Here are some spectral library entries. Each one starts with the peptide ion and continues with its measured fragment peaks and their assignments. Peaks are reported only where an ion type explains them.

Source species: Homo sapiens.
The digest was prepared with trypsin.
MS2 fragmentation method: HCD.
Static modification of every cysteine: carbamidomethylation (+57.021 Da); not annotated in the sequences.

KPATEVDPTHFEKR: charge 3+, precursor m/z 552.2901
	1029.513; 13 <y8>
	914.484; 51 <y7>
	817.429; 8 <y6>
	763.877; 39 <y13++>
	754.885; 5 <y13-H2O++>
	741.374; 50 <b7>
	724.354; 13 <b7-NH3>
	723.365; 16 <b7-H2O>
	716.376; 39 <y5>
	715.357; 8 <y12++>
	706.849; 6 <y12-NH3++>
	680.336; 21 <y11++ isotope>
	679.836; 20 <y11++>
	629.311; 6 <y10++>
	613.278; 25 <int. PATEVD>
	579.325; 44 <y4>
	564.791; 9 <y9++>
	546.616; 28 <precursor-NH3+++>
	527.278; 5 <b5>
	509.591; 7 <y13+++>
	498.255; 7 <int. PATEV>
	457.745; 100 <y7++>
	448.738; 14 <y7-H2O++>
	445.194; 5 <int. TEVD>
	432.254; 9 <y3>
	409.217; 16 <y6++>
	399.188; 20 <int. PATE>
	358.695; 54 <y5++>
	303.212; 33 <y2>
	279.182; 7 <b3-H2O>
	270.145; 7 <int. PAT>
	231.097; 14 <int. TE>
	226.155; 18 <b2>
	199.107; 6 <int. PT>
	175.119; 76 <y1>
	173.092; 5 <int. AT>
	171.112; 7 <int. PT-CO>
	169.097; 23 <int. PA>
	155.081; 6 <int. AT-H2O>
	141.102; 23 <int. PA-CO>
	120.081; 19 <Imm-F>
	112.087; 8 <Imm-R-NH3>
	110.072; 67 <Imm-H>
	102.055; 15 <Imm-E>
Confidence in the match: 99%

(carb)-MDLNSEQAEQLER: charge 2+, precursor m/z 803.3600
	1316.624; 14 <y11>
	1203.556; 44 <y10>
	1089.514; 39 <y9>
	1002.489; 36 <y8>
	873.437; 39 <y7>
	745.382; 15 <y6>
	674.342; 11 <y5>
	545.304; 9 <y4>
	528.282; 11 <y4-NH3>
	517.210; 8 <b4>
	417.243; 10 <y3>
	403.164; 29 <b3>
	290.080; 100 <b2>
	262.085; 9 <a2>
	202.084; 11 <int. NS>
	175.119; 63 <y1>
	147.059; 13 <a1>
	112.087; 9 <Imm-R-NH3>
	102.055; 8 <Imm-E>
Confidence in the match: 99%

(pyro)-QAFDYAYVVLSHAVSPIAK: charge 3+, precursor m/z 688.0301
	1220.730; 9 <y12>
	1121.671; 40 <y11>
	1022.603; 50 <y10>
	909.515; 76 <y9>
	866.966; 6 <y16++>
	822.486; 38 <y8>
	809.957; 26 <y15++ isotope>
	809.456; 22 <y15++>
	727.921; 75 <y14++>
	692.404; 59 <y13++>
	685.425; 36 <y7>
	679.271; 20 <b6>
	614.389; 28 <y6>
	610.873; 46 <y12++>
	608.234; 29 <b5>
	580.242; 19 <a5>
	561.339; 23 <y11++>
	515.322; 37 <y5>
	511.804; 18 <y10++>
	455.263; 15 <y9++>
	445.171; 100 <b4>
	433.243; 6 <int. AYVV>
	428.287; 33 <y4>
	426.164; 7 <int. FDY>
	417.178; 8 <a4>
	411.744; 7 <y8++>
	398.175; 5 <int. YAY>
	362.208; 6 <int. YVV>
	350.135; 9 <int. DYA>
	334.176; 23 <int. AYV>
	330.145; 25 <b3>
	302.150; 17 <a3>
	279.098; 8 <int. DY>
	263.139; 17 <int. YV>
	263.103; 41 <int. FD>
	251.103; 15 <int. DY-CO>
	235.145; 15 <int. YV-CO>
	235.108; 33 <int. YA>
	218.150; 23 <y2>
	207.113; 8 <int. YA-CO>
	199.145; 4 <int. VV>
	155.081; 3 <a2>
	147.113; 9 <y1>
Confidence in the match: 99%

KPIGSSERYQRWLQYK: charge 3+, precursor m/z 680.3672
	1184.611; 3 <y8>
	955.998; 100 <y15++>
	947.491; 13 <y15-NH3++>
	946.995; 3 <b15++>
	907.472; 29 <y14++>
	898.956; 4 <y14-NH3++>
	850.928; 31 <y13++>
	842.418; 5 <y13-NH3++>
	737.398; 3 <y5>
	674.693; 27 <precursor-NH3+++>
	674.362; 11 <precursor-H2O+++>
	671.364; 3 <y9++ isotope>
	670.866; 3 <y9++>
	637.668; 25 <y15+++>
	421.209; 1 <y3-NH3>
	339.239; 3 <b3>
	322.213; 1 <b3-NH3>
	321.228; 6 <b3-H2O>
	310.176; 4 <y2>
	226.154; 5 <b2>
	209.128; 2 <b2-NH3>
	208.144; 1 <b2-H2O>
	147.113; 4 <y1>
Confidence in the match: 99%

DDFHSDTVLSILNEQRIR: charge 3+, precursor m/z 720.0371
	1224.706; 3 <y10-NH3>
	1128.641; 3 <y9>
	1111.628; 6 <y9-NH3>
	1099.469; 4 <b10-H2O>
	1030.457; 3 <b9>
	964.520; 2 <y16++>
	917.359; 3 <b8>
	911.510; 9 <y7-NH3>
	899.351; 1 <b8-H2O>
	890.989; 24 <y15++>
	882.484; 5 <y15-NH3++>
	881.979; 1 <y15-H2O++>
	822.458; 100 <y14++>
	815.458; 3 <y6>
	813.953; 6 <y14-NH3++>
	798.430; 7 <y6-NH3>
	779.443; 21 <y13++ isotope>
	778.944; 19 <y13++>
	714.032; 16 <precursor-H2O+++>
	684.377; 4 <y5-NH3>
	681.691; 4 <y17+++>
	670.900; 4 <y11++>
	643.352; 14 <y16+++>
	621.369; 4 <y10++>
	602.220; 4 <b5>
	594.661; 34 <y15+++ isotope>
	594.327; 28 <y15+++>
	572.366; 2 <y4>
	515.190; 10 <b4>
	487.193; 10 <a4>
	357.178; 2 <int. LNE>
	286.686; 5 <y4++>
	231.061; 4 <b2>
	203.067; 1 <a2>
	175.119; 5 <y1>
Confidence in the match: 99%